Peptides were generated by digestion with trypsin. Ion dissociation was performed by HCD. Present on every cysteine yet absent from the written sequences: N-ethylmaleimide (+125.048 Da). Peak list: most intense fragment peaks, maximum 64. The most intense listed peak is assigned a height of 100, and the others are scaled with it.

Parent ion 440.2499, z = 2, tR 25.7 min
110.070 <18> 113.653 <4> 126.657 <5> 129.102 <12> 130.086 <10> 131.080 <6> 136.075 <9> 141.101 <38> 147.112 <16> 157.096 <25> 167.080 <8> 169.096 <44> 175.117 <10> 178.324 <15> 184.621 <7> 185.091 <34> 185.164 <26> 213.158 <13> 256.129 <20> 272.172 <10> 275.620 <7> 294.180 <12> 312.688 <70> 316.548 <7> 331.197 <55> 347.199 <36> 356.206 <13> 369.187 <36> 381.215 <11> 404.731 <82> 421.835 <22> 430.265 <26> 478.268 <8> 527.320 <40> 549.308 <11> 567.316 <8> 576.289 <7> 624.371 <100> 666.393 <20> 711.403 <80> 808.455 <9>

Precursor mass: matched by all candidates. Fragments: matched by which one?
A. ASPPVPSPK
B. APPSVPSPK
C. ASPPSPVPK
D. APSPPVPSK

Best fit: D

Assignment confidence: 99%
Labelled peaks: {"129.102": "y1-H2O", "130.086": "y1-NH3", "141.101": "a2", "147.112": "y1", "157.096": "internal PS-CO", "167.080": "internal PS-H2O", "169.096": "b2", "185.091": "internal PS", "256.129": "b3", "294.180": "internal PPV", "312.688": "y6(2+)", "331.197": "y3", "347.199": "y7-H2O(2+)", "356.206": "y7(2+)", "381.215": "internal SPPV", "404.731": "y8(2+)", "430.265": "y4", "478.268": "internal PSPPV", "527.320": "y5", "549.308": "b6", "624.371": "y6", "711.403": "y7", "808.455": "y8"}